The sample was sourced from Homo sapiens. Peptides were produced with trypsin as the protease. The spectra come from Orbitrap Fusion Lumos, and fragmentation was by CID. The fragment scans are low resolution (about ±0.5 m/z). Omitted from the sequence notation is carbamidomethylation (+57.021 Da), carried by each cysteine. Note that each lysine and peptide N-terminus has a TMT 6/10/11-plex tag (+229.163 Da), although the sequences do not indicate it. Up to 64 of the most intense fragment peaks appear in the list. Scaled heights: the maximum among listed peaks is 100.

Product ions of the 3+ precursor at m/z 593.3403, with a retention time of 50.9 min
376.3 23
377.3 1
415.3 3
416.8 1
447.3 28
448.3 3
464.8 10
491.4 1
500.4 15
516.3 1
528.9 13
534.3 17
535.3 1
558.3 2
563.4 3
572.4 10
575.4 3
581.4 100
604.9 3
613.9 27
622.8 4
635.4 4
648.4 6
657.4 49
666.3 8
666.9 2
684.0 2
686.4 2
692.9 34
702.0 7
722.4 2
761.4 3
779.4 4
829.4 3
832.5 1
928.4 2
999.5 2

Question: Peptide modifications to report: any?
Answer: Modifications to report: none.

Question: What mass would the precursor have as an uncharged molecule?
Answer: The neutral mass is 1776.999 Da, from (m/z − 1.00728) × 3.

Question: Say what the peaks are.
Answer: 376.3 = y_1 | 447.3 = y_2 | 534.3 = y_3 | 635.4 = y_4 | 722.4 = y_5 | 779.4 = y_6 | 829.4 = b_6 | 464.8 = b_7(2+) | 500.4 = b_8(2+) | 528.9 = b_9(2+) | 622.8 = b_11(2+) | 666.3 = b_12(2+) | 702.0 = b_13(2+) | 761.4 = y_6-H2O | 563.4 = b_10-H2O(2+) | 613.9 = b_11-H2O(2+) | 657.4 = b_12-H2O(2+) | 692.9 = b_13-H2O(2+) | 572.4 = b_4 or b_10(2+) | 377.3 = y_1+i | 448.3 = y_2+i | 535.3 = y_3+i

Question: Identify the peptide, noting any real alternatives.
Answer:
* LASAQEVAGSTSAK: 99%

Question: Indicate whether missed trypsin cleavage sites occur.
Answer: The peptide contains none.

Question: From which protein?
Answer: UPF0688 protein C1orf174 (C1orf174, Q8IYL3), residues 26 to 39.

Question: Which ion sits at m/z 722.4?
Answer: The peak at m/z 722.4 comes from y_5, that is, the last 5 residues (STSAK), charge 1+.

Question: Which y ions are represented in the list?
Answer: y1, y2, y3, y4, y5 and y6.